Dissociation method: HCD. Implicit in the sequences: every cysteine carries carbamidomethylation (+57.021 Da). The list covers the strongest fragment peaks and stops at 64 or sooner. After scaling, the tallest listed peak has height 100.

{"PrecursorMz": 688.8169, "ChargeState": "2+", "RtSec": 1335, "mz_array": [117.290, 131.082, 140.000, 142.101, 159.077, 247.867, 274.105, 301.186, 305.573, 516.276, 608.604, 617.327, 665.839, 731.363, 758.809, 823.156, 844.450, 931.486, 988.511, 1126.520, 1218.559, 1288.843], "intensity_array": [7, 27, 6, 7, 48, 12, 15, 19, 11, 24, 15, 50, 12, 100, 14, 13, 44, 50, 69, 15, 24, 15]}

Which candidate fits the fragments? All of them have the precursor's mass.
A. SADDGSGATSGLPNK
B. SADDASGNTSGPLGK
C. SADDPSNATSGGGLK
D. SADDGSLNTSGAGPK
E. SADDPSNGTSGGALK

D

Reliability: 0.99
Identified fragments: 731.363 [y8]; 988.511 [y11]; 931.486 [y10]; 617.327 [y7]; 159.077 [b2]; 844.450 [y9]; 131.082 [a2]; 516.276 [y6]; 1218.559 [y13]; 301.186 [y3]; 274.105 [b3]